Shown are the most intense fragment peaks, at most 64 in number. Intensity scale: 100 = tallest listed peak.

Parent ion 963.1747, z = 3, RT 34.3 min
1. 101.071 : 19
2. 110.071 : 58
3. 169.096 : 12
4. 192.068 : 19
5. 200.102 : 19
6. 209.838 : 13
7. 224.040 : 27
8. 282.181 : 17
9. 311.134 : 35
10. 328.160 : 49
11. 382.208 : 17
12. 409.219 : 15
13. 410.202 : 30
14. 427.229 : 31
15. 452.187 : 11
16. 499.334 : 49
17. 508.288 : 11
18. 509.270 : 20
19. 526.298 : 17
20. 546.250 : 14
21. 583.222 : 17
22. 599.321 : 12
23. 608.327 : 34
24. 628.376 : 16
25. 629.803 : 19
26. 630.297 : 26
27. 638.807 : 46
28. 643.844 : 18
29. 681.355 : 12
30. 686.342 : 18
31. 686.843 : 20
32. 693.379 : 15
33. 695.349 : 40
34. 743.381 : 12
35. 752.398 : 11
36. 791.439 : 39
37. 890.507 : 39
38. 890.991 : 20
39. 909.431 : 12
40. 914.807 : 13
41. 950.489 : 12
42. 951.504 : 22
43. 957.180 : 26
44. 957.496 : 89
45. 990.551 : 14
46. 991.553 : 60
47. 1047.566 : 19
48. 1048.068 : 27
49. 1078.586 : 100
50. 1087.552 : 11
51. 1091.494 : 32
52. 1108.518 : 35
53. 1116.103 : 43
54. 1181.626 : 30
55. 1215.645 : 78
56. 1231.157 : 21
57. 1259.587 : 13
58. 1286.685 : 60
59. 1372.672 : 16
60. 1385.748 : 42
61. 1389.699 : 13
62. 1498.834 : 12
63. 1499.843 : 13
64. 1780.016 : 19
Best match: QAQVVMHDQAPALIVAHSTVYEPVRK (90%)
Elemental formula: C128H207N37O37S
Calculated monoisotopic mass: 2886.5174 Da
Matched intensity: 88%
Cleavages seen: 19 of 25
Residues the ladder does not order: Q1-A2, Q9-A10, P11-A12, P23-K26
What each peak is: y4 at 499.334, y5 at 628.376, y6 at 791.439, y7 at 890.507, y8 at 991.553, y9 at 1078.586, y10 at 1215.645, y10^2 at 608.327, y11 at 1286.685, y11^2 at 643.844, y12 at 1385.748, y12^2 at 693.379, y13 at 1498.834, y16 at 1780.016, y19^2 at 1047.566, y20^2 at 1116.103, y21^2 at 1181.626, y22^2 at 1231.157, b2 at 200.102, b3 at 328.160, b4 at 427.229, b5 at 526.298, b8 at 909.431, b10 at 1108.518, b12^2 at 638.807, b13 at 1389.699, b13^2 at 695.349, y10-H2O^2 at 599.321, b3-NH3 at 311.134, b4-H2O at 409.219, b4-NH3 at 410.202, b5-H2O at 508.288, b5-NH3 at 509.270, b10-NH3 at 1091.494, b10-NH3^2 at 546.250, b12-NH3 at 1259.587, b12-H2O^2 at 629.803, b12-NH3^2 at 630.297, b13-NH3 at 1372.672, b13-H2O^2 at 686.342, b13-NH3^2 at 686.843, b14-NH3^2 at 743.381, a1 at 101.071, parent-H2O^3 at 957.180, parent-NH3^3 at 957.496, internal AP at 169.096, internal PAL at 282.181, internal HDQA at 452.187, immonium H at 110.071, y19^2 13C at 1048.068, y13 13C at 1499.843

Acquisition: Proteins were digested with trypsin. Recorded on Q Exactive HF.